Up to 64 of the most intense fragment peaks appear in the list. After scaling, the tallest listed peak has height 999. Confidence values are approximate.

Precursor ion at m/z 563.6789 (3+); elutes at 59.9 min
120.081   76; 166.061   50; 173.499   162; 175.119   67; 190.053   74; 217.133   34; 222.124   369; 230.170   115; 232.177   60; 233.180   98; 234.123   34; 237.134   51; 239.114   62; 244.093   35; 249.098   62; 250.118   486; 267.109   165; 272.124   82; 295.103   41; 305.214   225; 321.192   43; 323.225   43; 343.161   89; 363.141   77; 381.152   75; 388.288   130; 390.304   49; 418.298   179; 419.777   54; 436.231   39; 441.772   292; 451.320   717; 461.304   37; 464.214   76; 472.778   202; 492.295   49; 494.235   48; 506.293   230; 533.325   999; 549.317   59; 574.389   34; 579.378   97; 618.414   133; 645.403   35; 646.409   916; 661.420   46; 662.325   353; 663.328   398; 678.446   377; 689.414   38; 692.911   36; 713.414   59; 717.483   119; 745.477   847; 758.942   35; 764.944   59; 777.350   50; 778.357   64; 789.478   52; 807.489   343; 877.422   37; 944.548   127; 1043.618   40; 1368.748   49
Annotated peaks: {"237.13": "internal-VH", "239.11": "internal-HE-CO", "244.09": "internal-EN", "249.10": "internal-HE-H2O", "267.11": "internal-HE", "305.21": "whole tag", "363.14": "internal-HEN-H2O", "381.15": "internal-HEN", "390.30": "a1", "418.30": "b1", "441.77": "b5^2+", "451.32": "y1", "472.78": "y5^2+", "494.24": "internal-HENL", "506.29": "b6^2+", "533.33": "b2", "618.41": "a3", "646.41": "b3", "661.42": "y3-NH3", "678.45": "y3", "717.48": "a4", "745.48": "b4", "789.48": "y4-H2O", "807.49": "y4", "944.55": "y5", "1043.62": "y6"}
Ranked matches:
1) [TMTpro]-LDIVHENLK[TMTpro] 0.99
Theoretical neutral mass: 1688.0118 Da; Precursor mass error: +1.8 ppm; From protein: Cyclin-dependent kinase 17 (Cdk17, O35831); Protein positions: 94-102; Order taken from the database: N7-L8

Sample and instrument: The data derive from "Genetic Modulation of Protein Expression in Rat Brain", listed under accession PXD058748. Organism of origin: Rattus norvegicus. Enzyme used for proteolysis: trypsin. Peptides were fragmented with HCD and the spectra were recorded on Orbitrap Fusion.